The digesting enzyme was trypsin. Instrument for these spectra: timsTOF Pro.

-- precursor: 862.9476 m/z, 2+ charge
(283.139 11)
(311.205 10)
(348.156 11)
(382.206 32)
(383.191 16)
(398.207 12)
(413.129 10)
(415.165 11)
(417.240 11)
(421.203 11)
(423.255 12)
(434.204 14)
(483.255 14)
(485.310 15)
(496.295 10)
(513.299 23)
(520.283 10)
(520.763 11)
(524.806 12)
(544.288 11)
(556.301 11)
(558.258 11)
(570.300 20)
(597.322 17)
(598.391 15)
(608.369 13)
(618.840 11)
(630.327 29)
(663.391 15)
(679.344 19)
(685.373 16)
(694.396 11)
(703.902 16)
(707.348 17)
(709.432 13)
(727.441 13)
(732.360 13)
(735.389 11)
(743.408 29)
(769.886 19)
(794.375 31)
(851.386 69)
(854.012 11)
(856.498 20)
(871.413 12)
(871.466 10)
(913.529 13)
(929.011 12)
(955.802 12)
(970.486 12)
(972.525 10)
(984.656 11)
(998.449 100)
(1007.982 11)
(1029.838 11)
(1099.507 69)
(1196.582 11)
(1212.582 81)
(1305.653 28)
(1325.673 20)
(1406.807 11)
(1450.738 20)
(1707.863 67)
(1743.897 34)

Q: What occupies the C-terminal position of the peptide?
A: Arginine, written R.

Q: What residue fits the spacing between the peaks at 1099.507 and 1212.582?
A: A residue mass of 113.084, that of leucine or isoleucine (L/I), matches the observed gap of 113.075.

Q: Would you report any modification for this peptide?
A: Modifications to report: none.

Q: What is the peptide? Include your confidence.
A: GQTLLLTFGDFDLER
Estimated probability: 99%

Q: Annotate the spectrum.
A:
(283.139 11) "none"
(311.205 10) "none"
(348.156 11) "none"
(382.206 32) "b4-H2O"
(383.191 16) "b4-NH3"
(398.207 12) "none"
(413.129 10) "none"
(415.165 11) "none"
(417.240 11) "y3"
(421.203 11) "none"
(423.255 12) "none"
(434.204 14) "none"
(483.255 14) "none"
(485.310 15) "a5"
(496.295 10) "none"
(513.299 23) "b5"
(520.283 10) "none"
(520.763 11) "none"
(524.806 12) "none"
(544.288 11) "none"
(556.301 11) "none"
(558.258 11) "none"
(570.300 20) "none"
(597.322 17) "none"
(598.391 15) "none"
(608.369 13) "b6-H2O"
(618.840 11) "none"
(630.327 29) "none"
(663.391 15) "none"
(679.344 19) "y5"
(685.373 16) "none"
(694.396 11) "none"
(703.902 16) "none"
(707.348 17) "none"
(709.432 13) "b7-H2O"
(727.441 13) "b7"
(732.360 13) "none"
(735.389 11) "none"
(743.408 29) "none"
(769.886 19) "none"
(794.375 31) "y6"
(851.386 69) "y7"
(854.012 11) "none"
(856.498 20) "b8-H2O"
(871.413 12) "none"
(871.466 10) "none"
(913.529 13) "b9-H2O"
(929.011 12) "none"
(955.802 12) "none"
(970.486 12) "none"
(972.525 10) "none"
(984.656 11) "none"
(998.449 100) "y8"
(1007.982 11) "none"
(1029.838 11) "none"
(1099.507 69) "y9"
(1196.582 11) "none"
(1212.582 81) "y10"
(1305.653 28) "none"
(1325.673 20) "y11"
(1406.807 11) "none"
(1450.738 20) "none"
(1707.863 67) "none"
(1743.897 34) "none"
Apparently also in the isolation window: M[Oxidation]LNVGVLQPAAVTIYEYYSPNAR/3 at m/z 862.44, with 630.327 [b6] | 707.348 [y6] | 743.408 [b7] | 871.466 [b8]